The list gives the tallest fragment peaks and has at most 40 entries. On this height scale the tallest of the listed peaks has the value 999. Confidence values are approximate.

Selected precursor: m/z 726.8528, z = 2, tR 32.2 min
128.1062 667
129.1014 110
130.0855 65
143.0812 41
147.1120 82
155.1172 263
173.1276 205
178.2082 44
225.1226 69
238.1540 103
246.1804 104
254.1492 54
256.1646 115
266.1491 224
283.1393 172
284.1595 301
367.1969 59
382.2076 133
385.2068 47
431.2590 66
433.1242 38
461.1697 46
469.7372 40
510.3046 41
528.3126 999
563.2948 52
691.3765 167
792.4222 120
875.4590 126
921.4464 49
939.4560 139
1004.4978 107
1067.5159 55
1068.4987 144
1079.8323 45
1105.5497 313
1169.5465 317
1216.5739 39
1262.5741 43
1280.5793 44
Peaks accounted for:
y1 +K	147.1120
y2 +V	246.1804
y4 +GQ	431.2590
y5 +P	528.3126
y6 +Y	691.3765
y7 +T	792.4222
y8 +M(ox)	939.4560
y9 +E	1068.4987
y10 +T	1169.5465
b2 +(ac)-IQ	284.1595
b3 +T	385.2068
y1-H2O	129.1014
y1-NH3	130.0855
y8-CH4SO	875.4590
y8-H2O	921.4464
y9-CH4SO	1004.4978
y10-CH4SO	1105.5497
y11-NH3	1280.5793
b2-H2O	266.1491
b3-H2O	367.1969
a1	128.1062
a2	256.1646
int(PGQ)	283.1393
int(PGQV)	382.2076
Best candidate: (ac)-IQTEM(ox)TYPGQVK
Estimated confidence: probable
Modified residues: acetylation on the N-terminus and oxidation on M5 | Chemical formula: C63H101N15O22S | Share of listed intensity explained: 80% | Bond coverage: 9 of 11 | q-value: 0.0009 | Protein match: Ribonuclease Y (rny, A5FNQ7) | Residues: 494-505 | Protein's organism: Flavobacterium johnsoniae | Residues whose order the peaks leave open: I1-Q2, G9-Q10

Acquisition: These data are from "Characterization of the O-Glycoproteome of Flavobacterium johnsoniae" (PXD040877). The analysed material came from Flavobacterium johnsoniae UW101. Sample conditions: strain: UW101; extract: SDS-PAGE gel bands, trypsin digest. Peptides were produced with trypsin as the protease. Data acquired on Orbitrap Fusion Lumos.